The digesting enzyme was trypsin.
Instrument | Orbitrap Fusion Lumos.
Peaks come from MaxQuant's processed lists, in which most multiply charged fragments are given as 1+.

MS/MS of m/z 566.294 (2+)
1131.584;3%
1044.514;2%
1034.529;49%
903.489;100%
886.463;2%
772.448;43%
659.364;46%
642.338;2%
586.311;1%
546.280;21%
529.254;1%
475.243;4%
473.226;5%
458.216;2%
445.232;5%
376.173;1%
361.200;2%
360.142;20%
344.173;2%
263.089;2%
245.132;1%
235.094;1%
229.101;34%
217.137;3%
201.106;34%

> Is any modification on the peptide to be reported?
No modifications to list.

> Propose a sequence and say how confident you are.
PMMILANWR - 0.99

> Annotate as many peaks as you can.
y7 = 903.49; y8 = 1034.53; y5 = 659.36; y6 = 772.45; b2 = 229.10; a2 = 201.11; y4 = 546.28; b3 = 360.14; b4 = 473.23; a4 = 445.23; y3 = 475.24; precursor = 1131.58; MI-28 internal = 217.14; y3-17 = 458.22; y2-17 = 344.17; MM internal = 263.09; y2 = 361.20; y7-17 = 886.46; y5-17 = 642.34; MM-28 internal = 235.09; MI internal = 245.13; y4-17 = 529.25; b5 = 586.31; MMI internal = 376.17

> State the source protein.
Acetyl-CoA carboxylase (ACC1, Q00955), residues 1946 to 1954.

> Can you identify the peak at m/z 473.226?
m/z 473.226 is assigned as b4, that is, the first 4 residues (PMMI), charge 1+.

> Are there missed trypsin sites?
Count: 0.

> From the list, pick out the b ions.
b2, b3, b4 and b5.